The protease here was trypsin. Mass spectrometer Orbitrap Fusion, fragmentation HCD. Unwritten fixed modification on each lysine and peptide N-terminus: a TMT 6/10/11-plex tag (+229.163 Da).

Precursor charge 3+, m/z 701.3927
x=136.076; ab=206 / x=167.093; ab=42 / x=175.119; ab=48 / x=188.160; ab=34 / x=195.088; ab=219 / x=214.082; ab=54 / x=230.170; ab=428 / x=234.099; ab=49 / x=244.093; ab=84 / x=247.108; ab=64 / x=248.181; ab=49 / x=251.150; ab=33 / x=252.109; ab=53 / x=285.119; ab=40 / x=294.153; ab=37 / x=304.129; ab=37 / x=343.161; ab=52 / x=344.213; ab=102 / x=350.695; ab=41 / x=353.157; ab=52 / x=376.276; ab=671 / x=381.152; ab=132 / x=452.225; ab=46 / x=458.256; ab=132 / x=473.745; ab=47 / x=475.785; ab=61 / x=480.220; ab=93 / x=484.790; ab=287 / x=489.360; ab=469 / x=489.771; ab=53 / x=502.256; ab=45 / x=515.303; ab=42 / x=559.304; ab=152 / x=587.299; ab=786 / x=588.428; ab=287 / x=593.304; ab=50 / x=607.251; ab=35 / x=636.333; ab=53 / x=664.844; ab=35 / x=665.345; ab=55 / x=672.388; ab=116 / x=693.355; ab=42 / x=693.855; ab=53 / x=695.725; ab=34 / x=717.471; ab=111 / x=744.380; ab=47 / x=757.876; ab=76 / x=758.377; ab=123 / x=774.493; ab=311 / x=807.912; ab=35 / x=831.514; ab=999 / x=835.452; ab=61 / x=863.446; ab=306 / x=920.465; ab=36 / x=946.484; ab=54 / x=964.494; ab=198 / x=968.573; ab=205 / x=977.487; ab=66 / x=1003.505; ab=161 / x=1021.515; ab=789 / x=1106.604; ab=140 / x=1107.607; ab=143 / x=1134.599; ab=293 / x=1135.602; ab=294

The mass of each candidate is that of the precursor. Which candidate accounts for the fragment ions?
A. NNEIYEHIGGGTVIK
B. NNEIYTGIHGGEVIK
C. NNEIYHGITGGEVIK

Answer: B

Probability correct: 0.99
Annotation:
- Y immonium, 136.076
- int. HG-CO, 167.093
- int. HG, 195.088
- intact tag, 230.170
- int. NE, 244.093
- int. IH, 251.150
- int. HGG, 252.109
- int. GGEV, 343.161
- b1, 344.213
- y1, 376.276
- int. HGGE, 381.152
- b2, 458.256
- y7-H2O++, 475.785
- y7++, 484.790
- y2, 489.360
- a3, 559.304
- b3, 587.299
- y3, 588.428
- b9++, 636.333
- b10++, 664.844
- b10++ isotope, 665.345
- b11++, 693.355
- b11++ isotope, 693.855
- p-NH3+++, 695.725
- y4, 717.471
- b12++, 757.876
- b12++ isotope, 758.377
- y5, 774.493
- y6, 831.514
- a5, 835.452
- b5, 863.446
- b6-H2O, 946.484
- b6, 964.494
- y7, 968.573
- b7-H2O, 1003.505
- b7, 1021.515
- a8, 1106.604
- a8 isotope, 1107.607
- b8, 1134.599
- b8 isotope, 1135.602